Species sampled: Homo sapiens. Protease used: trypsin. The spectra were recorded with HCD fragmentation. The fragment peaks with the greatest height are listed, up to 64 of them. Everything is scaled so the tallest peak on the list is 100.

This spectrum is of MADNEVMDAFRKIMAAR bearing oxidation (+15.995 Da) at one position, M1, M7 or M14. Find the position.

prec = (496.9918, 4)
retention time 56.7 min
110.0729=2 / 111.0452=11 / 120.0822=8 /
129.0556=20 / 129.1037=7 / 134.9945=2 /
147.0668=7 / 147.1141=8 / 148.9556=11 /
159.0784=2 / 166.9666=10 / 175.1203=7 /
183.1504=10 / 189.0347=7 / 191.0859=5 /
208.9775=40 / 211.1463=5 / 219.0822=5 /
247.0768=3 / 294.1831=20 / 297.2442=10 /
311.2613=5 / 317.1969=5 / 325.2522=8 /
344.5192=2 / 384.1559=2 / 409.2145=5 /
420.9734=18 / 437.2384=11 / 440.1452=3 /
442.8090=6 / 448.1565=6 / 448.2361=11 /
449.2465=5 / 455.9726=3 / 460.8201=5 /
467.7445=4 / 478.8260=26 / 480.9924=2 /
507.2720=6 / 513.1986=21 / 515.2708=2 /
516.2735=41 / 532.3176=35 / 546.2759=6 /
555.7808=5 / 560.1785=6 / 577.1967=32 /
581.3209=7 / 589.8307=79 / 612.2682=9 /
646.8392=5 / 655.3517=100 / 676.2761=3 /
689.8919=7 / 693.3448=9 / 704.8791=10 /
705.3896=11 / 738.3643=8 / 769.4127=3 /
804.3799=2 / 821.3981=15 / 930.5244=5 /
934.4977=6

Localized to M1: M(ox)ADNEVMDAFRKIMAAR. The evidence from y11(3+) at 437.2384, b5 at 577.1967 and y11(2+) at 655.3517 fits M1 and not M7. When tested against y9(2+) at 532.3176, y10(2+) at 589.8307 and y11(2+) at 655.3517, the placement at M1 holds and the placement at M14 does not.

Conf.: 0.99
Identified fragments:
imm. F 120.0822
y1 175.1203
a2 191.0859
b2 219.0822
int(MD) 247.0768
y3 317.1969
b4-CH4SO 384.1559
y11(3+) 437.2384
b4 448.1565
y4 448.2361
precursor-CH4SO(4+) 480.9924
b5-CH4SO 513.1986
y9(2+) 532.3176
b5-NH3 560.1785
b5 577.1967
y10-NH3(2+) 581.3209
y10(2+) 589.8307
b6-CH4SO 612.2682
y11-NH3(2+) 646.8392
y11(2+) 655.3517
b6 676.2761
y12(2+) 704.8791
y13(2+) 769.4127